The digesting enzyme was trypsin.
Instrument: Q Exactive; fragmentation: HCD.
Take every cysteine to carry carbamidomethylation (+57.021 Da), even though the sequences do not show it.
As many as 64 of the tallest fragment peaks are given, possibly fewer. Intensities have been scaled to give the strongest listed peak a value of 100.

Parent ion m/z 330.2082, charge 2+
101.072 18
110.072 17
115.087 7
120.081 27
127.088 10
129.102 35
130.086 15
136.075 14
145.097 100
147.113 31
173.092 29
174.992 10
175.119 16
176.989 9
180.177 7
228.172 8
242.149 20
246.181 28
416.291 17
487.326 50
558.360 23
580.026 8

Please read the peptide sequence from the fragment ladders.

The precursor, m/z 330.2082 with charge state 2+, has neutral mass 658.402 Da.

y series read C-terminus first; origin at water plus a proton (19.018):
y1 147.113: +128.095 = K
y2 246.181: +99.068 = V
y4 416.291: +170.110 = possibly A + V, or G + L/I (order not shown)
y5 487.326: +71.035 = A
y6 558.360: +71.034 = A
Gap from the last y ion to MH+: 101.05 = T

Reading, N- to C-terminus: TAA[170.110]VK (unresolved stretches are given as masses).

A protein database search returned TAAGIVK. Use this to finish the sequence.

Gap 170.110 -> GI (170.106)
Calculated mass 658.401 Da; observed 658.402 Da.

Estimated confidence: 99%
Assignments: 129.102 y1-H2O, 130.086 y1-NH3, 145.097 a2, 147.113 y1, 173.092 b2, 228.172 y2-H2O, 242.149 int(AGI), 246.181 y2, 416.291 y4, 487.326 y5, 558.360 y6